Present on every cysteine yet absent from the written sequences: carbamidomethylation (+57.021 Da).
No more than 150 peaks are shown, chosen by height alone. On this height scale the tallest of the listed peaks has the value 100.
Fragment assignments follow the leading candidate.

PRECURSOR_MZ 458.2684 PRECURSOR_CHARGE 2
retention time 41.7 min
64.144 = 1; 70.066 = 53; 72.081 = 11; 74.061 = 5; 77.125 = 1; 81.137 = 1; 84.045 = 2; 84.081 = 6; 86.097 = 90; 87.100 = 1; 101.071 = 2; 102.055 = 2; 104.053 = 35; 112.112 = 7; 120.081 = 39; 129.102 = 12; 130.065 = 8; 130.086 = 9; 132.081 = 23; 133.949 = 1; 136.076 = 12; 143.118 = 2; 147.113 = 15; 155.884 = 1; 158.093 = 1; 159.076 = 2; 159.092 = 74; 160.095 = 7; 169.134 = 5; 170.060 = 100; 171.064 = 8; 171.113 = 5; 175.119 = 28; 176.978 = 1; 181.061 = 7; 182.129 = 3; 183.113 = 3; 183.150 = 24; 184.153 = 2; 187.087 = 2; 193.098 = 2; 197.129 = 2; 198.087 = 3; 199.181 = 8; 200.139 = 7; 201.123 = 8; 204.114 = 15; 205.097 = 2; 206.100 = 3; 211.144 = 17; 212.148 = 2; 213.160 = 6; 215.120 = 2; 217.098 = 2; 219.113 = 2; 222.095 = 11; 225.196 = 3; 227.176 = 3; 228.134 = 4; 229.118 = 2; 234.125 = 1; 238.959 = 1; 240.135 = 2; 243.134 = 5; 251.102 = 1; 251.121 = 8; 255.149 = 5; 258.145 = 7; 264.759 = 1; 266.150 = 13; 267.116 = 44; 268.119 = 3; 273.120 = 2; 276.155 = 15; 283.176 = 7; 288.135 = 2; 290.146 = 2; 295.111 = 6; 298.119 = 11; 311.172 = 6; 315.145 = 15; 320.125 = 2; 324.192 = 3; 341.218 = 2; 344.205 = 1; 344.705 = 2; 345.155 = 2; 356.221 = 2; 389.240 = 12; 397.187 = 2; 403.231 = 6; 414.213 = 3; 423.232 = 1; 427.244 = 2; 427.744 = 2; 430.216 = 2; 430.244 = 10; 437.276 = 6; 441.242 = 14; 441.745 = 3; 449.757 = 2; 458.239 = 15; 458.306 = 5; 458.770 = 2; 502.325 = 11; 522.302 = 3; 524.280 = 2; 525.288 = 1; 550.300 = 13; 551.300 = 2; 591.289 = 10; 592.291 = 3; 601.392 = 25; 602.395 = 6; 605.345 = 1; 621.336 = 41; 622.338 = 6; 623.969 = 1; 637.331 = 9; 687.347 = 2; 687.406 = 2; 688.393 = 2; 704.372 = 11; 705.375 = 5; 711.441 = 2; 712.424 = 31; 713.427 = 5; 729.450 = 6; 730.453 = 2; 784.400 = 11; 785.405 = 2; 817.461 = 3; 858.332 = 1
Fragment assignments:
imm(V)	72.081
imm(E-H2O)	84.045
imm(K-NH3)	84.081
imm(L/I)	86.097
imm(L/I) isotope	87.100
imm(Q)	101.071
imm(E)	102.055
y1-H2O	129.102
y1-NH3	130.086
y1	147.113
imm(W)	159.092
imm(W) isotope	160.095
y2-H2O	258.145
y2	276.155
b2-NH3	298.119
b2	315.145
int QVL	341.218
y6-H2O++	356.221
y3	389.240
b3-NH3	397.187
b3	414.213
p-NH3++	449.757
y4	502.325
y5	601.392
y5 isotope	602.395
y6-H2O	711.441
y6-NH3	712.424
y6-NH3 isotope	713.427
y6	729.450
y6 isotope	730.453
Sequence: WQVLLEK
P(correct): 0.99
Other candidates: none found
Formula: C44H70N10O11
Calculated monoisotopic mass: 914.5226 Da
Matched intensity: 33%
Bond coverage: 6 of 6
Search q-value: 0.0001
From protein: Slr1702 protein (slr1702, P73200)
Residues: 184-190
Protein's organism: Synechocystis sp.
Order taken from the database: none
Probably co-isolated: MYAFLDR [z=2] - y1 175.119, y2 290.146, b2 295.111, y3 403.231, y4 550.300, y5 621.336, y6 784.400

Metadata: Species of origin: Synechocystis sp. PCC 6803 substr. GT-I. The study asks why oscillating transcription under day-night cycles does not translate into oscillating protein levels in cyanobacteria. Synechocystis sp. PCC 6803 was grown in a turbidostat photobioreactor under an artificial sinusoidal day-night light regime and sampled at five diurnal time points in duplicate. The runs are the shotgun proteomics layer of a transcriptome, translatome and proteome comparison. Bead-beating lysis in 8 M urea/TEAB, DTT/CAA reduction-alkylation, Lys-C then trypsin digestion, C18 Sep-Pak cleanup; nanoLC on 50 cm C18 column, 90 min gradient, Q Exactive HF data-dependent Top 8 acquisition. Recorded for this sample: strain: PCC 6803 substrain GT-I; material: cells; medium: BG-11; setting: turbidostat photobioreactor, artificial day-night light regime, 7% CO2. For digestion, trypsin was used. Tandem mass spectra were obtained on Q Exactive HF by means of HCD fragmentation.